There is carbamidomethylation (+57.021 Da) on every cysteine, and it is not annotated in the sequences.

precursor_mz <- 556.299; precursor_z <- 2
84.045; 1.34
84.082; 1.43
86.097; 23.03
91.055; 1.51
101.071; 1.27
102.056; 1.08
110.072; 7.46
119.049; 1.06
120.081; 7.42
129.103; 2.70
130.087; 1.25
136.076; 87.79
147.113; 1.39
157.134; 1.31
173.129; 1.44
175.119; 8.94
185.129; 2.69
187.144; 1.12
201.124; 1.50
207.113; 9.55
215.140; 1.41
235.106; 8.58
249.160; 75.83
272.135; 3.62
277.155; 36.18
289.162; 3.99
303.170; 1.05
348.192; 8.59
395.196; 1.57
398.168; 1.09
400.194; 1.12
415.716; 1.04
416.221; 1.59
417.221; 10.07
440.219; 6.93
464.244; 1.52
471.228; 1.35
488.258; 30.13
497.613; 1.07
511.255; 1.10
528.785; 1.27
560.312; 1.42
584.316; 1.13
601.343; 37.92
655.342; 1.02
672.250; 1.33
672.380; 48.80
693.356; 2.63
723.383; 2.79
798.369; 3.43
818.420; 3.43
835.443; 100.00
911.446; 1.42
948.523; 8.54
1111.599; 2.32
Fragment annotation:
84.045 imm. Q-NH3
86.097 imm. L/I
101.071 imm. Q
136.076 imm. Y
157.134 int(AL-CO)
175.119 y_1
185.129 int(AL)
207.113 int(YA-CO)
235.106 int(YA)
249.160 a_2
272.135 y_2-NH3
277.155 b_2
289.162 y_2
348.192 int(LYA)
400.194 y_3-NH3
417.221 y_3
440.219 b_3
471.228 y_4-NH3
488.258 y_4
511.255 b_4
584.316 y_5-NH3
601.343 y_5
672.380 y_6
818.420 y_7-NH3
835.443 y_7
948.523 y_8
Top candidate: YLYALAQNR (very high, 99%)
Modifications: none | Formula: C51H78N14O14 | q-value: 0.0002 | Source protein: Amino acid permease/ SLC12A domain-containing protein (SMACR_09625, A0A8S8ZFP5) | Location: 372-380 | Taxon: Sordaria macrospora

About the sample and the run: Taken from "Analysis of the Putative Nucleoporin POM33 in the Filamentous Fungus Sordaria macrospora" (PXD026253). The sample was sourced from Sordaria macrospora. Experimental condition: material: mycelium; medium: biomalt maize medium (BMM), liquid; time: 3 days growth; extract: anti-TagRFP-T pulldown, in-gel tryptic digest. Enzyme: trypsin. Acquisition was done on Q Exactive HF. Where isotope peaks gave a fragment's charge, it was converted to its singly charged m/z.